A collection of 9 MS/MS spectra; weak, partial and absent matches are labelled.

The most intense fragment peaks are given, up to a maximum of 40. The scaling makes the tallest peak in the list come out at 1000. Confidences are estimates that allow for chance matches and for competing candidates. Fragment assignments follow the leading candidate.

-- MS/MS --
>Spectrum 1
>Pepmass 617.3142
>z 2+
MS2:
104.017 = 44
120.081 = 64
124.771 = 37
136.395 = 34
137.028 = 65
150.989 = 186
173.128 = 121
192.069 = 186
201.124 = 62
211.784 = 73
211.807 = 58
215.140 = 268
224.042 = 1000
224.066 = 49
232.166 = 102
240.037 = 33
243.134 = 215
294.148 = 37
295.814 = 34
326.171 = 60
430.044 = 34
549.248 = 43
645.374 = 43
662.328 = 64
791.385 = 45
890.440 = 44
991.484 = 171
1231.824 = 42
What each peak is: no assignments
ID: not identified

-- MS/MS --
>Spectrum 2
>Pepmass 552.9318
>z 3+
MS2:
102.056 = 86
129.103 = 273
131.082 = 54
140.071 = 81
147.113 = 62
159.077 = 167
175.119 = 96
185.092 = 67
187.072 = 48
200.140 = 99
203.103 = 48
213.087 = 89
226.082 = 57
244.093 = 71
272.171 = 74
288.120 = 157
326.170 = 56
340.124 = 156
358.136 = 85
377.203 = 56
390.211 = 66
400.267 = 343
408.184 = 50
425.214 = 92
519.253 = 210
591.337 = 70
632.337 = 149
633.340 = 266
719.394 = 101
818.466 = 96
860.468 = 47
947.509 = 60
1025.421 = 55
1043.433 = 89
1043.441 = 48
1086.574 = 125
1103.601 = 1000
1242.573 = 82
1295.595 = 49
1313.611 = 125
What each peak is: a(1) (102.056), y(1)-H2O (129.103), y(1) (147.113), a(2) (203.103), b(2)-H2O (213.087), b(3)-H2O (326.170), y(3) (400.267), y(8)-H2O (1025.421), y(8) (1043.441), y(10) (1242.573), y(11)-H2O (1295.595), y(11) (1313.611)
ID: ETLAAKPDEYDPRK with an aluminium ion in place of three protons (+23.958 Da); the site is not settled 0.40; something unlisted 0.60

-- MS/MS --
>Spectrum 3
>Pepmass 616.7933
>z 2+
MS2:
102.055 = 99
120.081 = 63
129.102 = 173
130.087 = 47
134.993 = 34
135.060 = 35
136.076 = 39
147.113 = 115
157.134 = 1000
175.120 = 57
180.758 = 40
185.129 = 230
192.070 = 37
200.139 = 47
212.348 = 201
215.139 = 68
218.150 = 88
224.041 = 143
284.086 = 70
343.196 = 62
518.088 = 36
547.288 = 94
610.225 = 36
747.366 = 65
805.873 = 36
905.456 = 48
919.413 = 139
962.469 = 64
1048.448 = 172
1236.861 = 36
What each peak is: immonium E (102.055), y(1)-H2O (129.102), y(1)-NH3 (130.087), y(1) (147.113), a(2) (157.134), b(2) (185.129), y(2)-H2O (200.139), y(2) (218.150), y(3)-H2O (343.196), y(4) (547.288), y(6) (747.366), y(8) (919.413), y(9) (1048.448)
ID: ALEGDAEWE[+14.0157]AK 0.90

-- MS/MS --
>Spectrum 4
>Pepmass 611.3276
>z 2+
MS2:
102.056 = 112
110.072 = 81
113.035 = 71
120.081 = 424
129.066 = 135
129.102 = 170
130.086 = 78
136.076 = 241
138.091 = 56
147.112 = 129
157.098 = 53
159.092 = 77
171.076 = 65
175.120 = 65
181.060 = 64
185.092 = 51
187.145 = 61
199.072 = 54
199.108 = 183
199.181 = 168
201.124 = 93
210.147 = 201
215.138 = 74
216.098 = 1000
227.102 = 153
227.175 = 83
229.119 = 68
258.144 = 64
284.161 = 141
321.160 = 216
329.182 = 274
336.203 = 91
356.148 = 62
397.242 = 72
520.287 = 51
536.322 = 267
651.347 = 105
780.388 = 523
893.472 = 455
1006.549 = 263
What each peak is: immonium E (102.056), immonium F (120.081), b(2)-NH3 (199.072), LL-CO internal (199.181), LS internal (201.124), b(2) (216.098), LL internal (227.175), DL internal (229.119), b(3) (329.182), y(2) (336.203), y(4) (536.322), y(5) (651.347), y(6) (780.388), y(7) (893.472), y(8) (1006.549)
ID: TNLLEDLSFR[+14.0157] 0.50; TNLLED[+14.0157]LSFR 0.20; something unlisted 0.30

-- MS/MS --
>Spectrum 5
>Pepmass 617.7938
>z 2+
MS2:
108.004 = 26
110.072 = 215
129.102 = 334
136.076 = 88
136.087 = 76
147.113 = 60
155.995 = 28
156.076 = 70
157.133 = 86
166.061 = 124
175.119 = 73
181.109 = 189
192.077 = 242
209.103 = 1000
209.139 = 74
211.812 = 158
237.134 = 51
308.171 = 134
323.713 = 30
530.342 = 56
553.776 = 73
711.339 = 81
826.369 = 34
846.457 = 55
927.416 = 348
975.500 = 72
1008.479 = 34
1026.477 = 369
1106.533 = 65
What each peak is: immonium H (110.072), immonium Y (136.076), y(1) (175.119), a(2) (181.109), b(2) (209.103), HV-CO internal (209.139), HV internal (237.134), b(3) (308.171), y(7) (826.369), y(8) (927.416), y(9)-H2O (1008.479), y(9) (1026.477)
ID: AHVTD[+14.0157]YSNASR 0.20; AHVTDYSNASR[+14.0157] 0.05; something unlisted 0.75

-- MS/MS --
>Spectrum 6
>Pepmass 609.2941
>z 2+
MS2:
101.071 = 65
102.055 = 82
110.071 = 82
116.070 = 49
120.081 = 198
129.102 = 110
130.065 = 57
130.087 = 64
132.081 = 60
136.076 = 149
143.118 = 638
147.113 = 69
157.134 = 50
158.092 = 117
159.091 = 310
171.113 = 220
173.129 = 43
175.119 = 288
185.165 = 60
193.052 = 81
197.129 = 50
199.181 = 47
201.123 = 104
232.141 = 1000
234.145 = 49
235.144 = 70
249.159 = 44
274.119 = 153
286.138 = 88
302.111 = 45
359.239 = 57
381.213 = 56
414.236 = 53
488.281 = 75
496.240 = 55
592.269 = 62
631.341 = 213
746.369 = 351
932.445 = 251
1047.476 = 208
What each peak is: immonium E (102.055), a(2) (143.118), y(1)-NH3 (158.092), immonium W (159.091), b(2) (171.113), y(1) (175.119), DW-CO internal (274.119), b(3) (286.138), DW internal (302.111), y(3) (359.239), y(4) (488.281), y(5) (631.341), y(6) (746.369), y(7) (932.445), y(8) (1047.476)
ID: GLDWDE[+14.0157]EALR 0.85; GLDWDEE[+14.0157]ALR 0.05

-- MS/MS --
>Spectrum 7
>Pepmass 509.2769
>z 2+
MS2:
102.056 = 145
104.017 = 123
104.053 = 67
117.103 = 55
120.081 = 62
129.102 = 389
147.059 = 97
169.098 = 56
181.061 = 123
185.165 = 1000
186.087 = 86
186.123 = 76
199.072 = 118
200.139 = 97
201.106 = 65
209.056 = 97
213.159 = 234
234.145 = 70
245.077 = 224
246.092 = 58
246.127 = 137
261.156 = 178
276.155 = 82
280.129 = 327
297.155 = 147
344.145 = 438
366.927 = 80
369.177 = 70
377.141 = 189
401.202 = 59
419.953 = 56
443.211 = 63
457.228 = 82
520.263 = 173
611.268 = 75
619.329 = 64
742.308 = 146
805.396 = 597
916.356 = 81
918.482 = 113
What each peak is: immonium E (102.056), y(1)-H2O (129.102), a(2) (185.165), b(2) (213.159), y(2) (276.155), y(3)-H2O (401.202), y(4) (520.263), y(5) (619.329), y(7) (805.396), y(8) (918.482)
ID: VLGEVTE[+14.0157]EK 0.85; something unlisted 0.15

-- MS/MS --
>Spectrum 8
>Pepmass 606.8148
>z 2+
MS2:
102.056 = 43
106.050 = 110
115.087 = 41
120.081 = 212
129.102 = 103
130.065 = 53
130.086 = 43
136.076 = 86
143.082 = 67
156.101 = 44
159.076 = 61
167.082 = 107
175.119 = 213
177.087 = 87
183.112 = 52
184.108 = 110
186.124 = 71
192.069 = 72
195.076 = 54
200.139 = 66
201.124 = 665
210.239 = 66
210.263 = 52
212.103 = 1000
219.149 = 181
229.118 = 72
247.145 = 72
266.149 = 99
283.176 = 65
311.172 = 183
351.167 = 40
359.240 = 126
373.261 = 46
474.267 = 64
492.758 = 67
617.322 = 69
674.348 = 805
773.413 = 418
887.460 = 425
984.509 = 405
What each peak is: y(1) (175.119), PN-CO internal (184.108), a(2) (201.124), PN internal (212.103), b(2) (229.118), PNV internal (311.172), y(3) (359.240), y(4) (474.267), y(9) 2+ (492.758), y(5) (617.322), y(6) (674.348), y(7) (773.413), y(8) (887.460), y(9) (984.509)
ID: DIPNVGE[+14.0157]DALR 0.85; something unlisted 0.15

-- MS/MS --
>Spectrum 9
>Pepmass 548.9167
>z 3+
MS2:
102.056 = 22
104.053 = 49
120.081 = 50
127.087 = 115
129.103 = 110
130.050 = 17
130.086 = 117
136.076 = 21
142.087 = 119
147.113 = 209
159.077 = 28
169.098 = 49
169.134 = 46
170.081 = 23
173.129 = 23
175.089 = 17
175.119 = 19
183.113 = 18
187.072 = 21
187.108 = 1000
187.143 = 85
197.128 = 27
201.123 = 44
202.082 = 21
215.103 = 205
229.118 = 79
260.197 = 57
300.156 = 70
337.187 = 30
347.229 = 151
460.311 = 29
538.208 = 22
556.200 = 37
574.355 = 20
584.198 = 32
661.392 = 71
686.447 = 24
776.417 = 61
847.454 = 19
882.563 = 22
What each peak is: immonium E (102.056), immonium M (104.053), y(1)-H2O (129.103), y(1)-NH3 (130.086), y(1) (147.113), AD-CO internal (159.077), IS-CO internal (173.129), IS-H2O internal (183.113), AD internal (187.072), a(2) (187.108), IS internal (201.123), SN internal (202.082), b(2) (215.103), y(2) (260.197), y(3) (347.229), y(4) (460.311), b(5) (538.208), y(5) (574.355), y(6) (661.392), y(7) (776.417), y(8) (847.454)
ID: DVLDAMEADSNISLK and an aluminium ion in place of three protons (+23.958 Da), position not fixed by the fragments 0.90

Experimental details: The sample material stems from Bacillus subtilis subsp. subtilis str. 168. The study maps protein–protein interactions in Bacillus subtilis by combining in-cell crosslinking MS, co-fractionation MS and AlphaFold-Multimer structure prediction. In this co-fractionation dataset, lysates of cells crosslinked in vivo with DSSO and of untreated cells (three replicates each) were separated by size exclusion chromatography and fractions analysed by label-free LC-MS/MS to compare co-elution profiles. Proteolytic enzyme: trypsin. Acquired on Q Exactive.